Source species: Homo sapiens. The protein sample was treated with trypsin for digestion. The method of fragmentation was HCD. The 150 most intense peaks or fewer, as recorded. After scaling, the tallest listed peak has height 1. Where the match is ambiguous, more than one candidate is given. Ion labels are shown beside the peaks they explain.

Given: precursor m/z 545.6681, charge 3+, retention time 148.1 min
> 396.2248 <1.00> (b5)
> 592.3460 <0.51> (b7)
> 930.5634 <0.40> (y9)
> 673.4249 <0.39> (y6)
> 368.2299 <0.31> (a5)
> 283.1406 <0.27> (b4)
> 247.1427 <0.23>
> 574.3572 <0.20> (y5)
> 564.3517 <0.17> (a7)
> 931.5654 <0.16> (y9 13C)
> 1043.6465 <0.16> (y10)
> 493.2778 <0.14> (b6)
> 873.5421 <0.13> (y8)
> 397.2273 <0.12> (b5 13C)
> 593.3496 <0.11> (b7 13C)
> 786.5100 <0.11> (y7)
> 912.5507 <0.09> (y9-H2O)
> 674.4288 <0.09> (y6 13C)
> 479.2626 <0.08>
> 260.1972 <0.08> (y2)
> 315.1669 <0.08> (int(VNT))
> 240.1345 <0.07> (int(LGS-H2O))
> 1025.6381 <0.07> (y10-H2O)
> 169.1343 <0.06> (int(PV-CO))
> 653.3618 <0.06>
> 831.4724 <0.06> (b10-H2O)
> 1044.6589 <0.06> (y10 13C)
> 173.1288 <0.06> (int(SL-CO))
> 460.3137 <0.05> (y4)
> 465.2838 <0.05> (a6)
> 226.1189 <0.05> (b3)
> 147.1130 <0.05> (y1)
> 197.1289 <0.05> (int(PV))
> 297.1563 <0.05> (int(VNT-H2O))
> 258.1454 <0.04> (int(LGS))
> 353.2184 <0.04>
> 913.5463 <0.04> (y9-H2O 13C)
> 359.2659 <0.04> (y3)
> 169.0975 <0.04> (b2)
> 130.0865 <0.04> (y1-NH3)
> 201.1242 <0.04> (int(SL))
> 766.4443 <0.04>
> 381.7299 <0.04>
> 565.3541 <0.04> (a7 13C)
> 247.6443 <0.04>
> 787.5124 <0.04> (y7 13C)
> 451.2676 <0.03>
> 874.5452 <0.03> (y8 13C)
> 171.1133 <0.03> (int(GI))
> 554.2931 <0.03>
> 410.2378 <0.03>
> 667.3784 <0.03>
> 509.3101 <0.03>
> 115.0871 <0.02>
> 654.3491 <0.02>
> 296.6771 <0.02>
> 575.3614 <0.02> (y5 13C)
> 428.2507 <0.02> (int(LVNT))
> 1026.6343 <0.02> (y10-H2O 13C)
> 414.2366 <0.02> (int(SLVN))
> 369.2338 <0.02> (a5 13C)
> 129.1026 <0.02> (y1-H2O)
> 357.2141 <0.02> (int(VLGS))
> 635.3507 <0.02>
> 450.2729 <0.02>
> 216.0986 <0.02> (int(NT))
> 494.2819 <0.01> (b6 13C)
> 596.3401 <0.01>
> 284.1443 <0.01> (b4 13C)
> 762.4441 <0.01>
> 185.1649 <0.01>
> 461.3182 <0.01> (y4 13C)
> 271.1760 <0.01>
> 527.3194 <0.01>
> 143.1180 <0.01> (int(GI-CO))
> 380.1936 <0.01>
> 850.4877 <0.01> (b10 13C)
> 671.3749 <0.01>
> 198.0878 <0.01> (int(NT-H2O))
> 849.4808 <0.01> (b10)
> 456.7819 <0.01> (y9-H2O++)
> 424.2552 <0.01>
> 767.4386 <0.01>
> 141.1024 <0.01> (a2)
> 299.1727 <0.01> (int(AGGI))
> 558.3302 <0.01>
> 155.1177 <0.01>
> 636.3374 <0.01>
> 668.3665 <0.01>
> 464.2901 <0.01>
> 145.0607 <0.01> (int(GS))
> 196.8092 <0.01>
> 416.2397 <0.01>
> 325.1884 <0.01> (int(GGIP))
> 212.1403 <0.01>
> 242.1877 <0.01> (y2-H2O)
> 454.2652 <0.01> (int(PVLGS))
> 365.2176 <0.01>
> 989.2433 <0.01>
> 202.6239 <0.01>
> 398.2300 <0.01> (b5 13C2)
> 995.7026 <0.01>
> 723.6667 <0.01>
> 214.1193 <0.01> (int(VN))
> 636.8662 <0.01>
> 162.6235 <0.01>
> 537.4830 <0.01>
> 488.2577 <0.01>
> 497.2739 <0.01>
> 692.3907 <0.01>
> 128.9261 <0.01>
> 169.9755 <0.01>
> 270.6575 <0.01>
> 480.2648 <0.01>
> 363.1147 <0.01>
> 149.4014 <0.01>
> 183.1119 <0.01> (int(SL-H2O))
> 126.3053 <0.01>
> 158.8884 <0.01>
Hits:
1. PAGGIPVLGSLVNTVLK - 99%
PTMs: none | Formula: C75H131N19O21 | Monoisotopic mass: 1633.9767 Da | Explained intensity: 84% | Protein: BPI fold-containing family B member 1 (BPIFB1, Q8TDL5) | Protein's organism: Homo sapiens | Order taken from the database: P1-A2